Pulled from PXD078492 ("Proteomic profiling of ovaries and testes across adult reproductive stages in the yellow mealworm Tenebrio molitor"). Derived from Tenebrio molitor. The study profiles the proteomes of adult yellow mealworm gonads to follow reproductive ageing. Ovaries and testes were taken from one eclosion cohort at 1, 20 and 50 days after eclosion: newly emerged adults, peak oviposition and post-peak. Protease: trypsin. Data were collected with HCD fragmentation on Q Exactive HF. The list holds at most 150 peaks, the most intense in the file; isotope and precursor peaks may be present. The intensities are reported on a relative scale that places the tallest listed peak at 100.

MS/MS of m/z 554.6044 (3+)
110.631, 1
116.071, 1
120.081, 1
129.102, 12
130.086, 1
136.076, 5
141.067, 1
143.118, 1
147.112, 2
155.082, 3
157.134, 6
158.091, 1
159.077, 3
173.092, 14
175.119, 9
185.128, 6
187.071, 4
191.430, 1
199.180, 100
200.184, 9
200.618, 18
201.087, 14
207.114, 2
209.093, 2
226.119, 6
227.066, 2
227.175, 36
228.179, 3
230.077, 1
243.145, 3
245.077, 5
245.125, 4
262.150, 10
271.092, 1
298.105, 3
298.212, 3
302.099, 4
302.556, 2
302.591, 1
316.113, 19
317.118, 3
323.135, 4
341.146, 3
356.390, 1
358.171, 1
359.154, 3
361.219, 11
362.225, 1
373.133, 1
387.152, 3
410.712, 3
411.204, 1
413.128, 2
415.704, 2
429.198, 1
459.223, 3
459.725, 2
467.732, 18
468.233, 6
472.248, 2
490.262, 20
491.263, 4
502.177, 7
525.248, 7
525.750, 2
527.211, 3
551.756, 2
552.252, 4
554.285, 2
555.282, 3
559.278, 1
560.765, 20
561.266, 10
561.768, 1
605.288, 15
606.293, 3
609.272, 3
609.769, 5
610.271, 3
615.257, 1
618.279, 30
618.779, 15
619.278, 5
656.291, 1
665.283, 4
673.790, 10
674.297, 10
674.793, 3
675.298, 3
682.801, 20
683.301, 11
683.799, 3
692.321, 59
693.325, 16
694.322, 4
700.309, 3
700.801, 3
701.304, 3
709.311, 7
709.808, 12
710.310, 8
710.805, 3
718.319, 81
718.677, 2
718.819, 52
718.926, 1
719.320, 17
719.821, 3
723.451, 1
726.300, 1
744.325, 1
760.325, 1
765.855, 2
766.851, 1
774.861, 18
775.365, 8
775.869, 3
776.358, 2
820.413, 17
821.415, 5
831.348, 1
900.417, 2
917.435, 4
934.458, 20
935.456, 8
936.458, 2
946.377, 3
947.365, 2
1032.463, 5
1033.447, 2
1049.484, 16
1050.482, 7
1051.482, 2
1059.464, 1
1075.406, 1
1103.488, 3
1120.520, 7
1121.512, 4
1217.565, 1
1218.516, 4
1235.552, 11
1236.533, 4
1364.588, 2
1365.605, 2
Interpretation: LLAEDADNKSDEVSR (99%)
Calculated mass: 1660.7904 Da
Share of listed intensity explained: 86%
Backbone bonds with an ion: 14 of 14
Source protein: Tropomyosin (GEV33_007527, A0A482D3R9)
Organism: Tenebrio molitor
Order not fixed by the main ion series: none
Identified fragments:
- internal LA-CO, 157.134
- y1-NH3, 158.091
- internal DA-CO, 159.077
- internal AE-CO, 173.092
- y1, 175.119
- internal LA, 185.128
- internal DA, 187.071
- a2, 199.180
- a2 13C, 200.184
- internal AE, 201.087
- internal ED-H2O, 227.066
- b2, 227.175
- b2 13C, 228.179
- internal DN, 230.077
- internal NK, 243.145
- internal ED, 245.077
- y2-NH3, 245.125
- y2, 262.150
- internal AED-H2O, 298.105
- b3, 298.212
- internal DAD, 302.099
- internal AED, 316.113
- internal AED 13C, 317.118
- internal DNK, 358.171
- y3, 361.219
- y3 13C, 362.225
- internal AEDA, 387.152
- y7^2, 410.712
- internal LAED, 429.198
- y8-NH3^2, 459.223
- y8-NH3^2 13C, 459.725
- y8^2, 467.732
- y8^2 13C, 468.233
- y4-H2O, 472.248
- y4, 490.262
- y4 13C, 491.263
- y9^2, 525.248
- y9^2 13C, 525.750
- y10-H2O^2, 551.756
- y10-NH3^2, 552.252
- y10^2, 560.765
- y10^2 13C, 561.266
- y10^2 13C2, 561.768
- y5, 605.288
- y5 13C, 606.293
- y11-H2O^2, 609.272
- y11-NH3^2, 609.769
- y11-NH3^2 13C, 610.271
- y11^2, 618.279
- y11^2 13C, 618.779
- y11^2 13C2, 619.278
- y12-H2O^2, 673.790
- y12-H2O^2 13C, 674.297
- y12-H2O^2 13C2, 674.793
- y12-H2O^2 13C3, 675.298
- y12^2, 682.801
- y12^2 13C, 683.301
- y12^2 13C2, 683.799
- y6, 692.321
- y6 13C, 693.325
- y6 13C2, 694.322
- y13-H2O^2, 709.311
- y13-NH3^2, 709.808
- y13-NH3^2 13C, 710.310
- y13^2, 718.319
- y13^2 13C, 718.819
- y13^2 13C2, 719.320
- y13^2 13C3, 719.821
- y14-H2O^2, 765.855
- y14^2, 774.861
- y14^2 13C, 775.365
- y14^2 13C2, 775.869
- y7, 820.413
- y7 13C, 821.415
- y8-NH3, 917.435
- y8, 934.458
- y8 13C, 935.456
- y8 13C2, 936.458
- y9-NH3, 1032.463
- y9, 1049.484
- y9 13C, 1050.482
- y9 13C2, 1051.482
- y10-NH3, 1103.488
- y10, 1120.520
- y11-NH3, 1218.516
- y11, 1235.552
- y12, 1364.588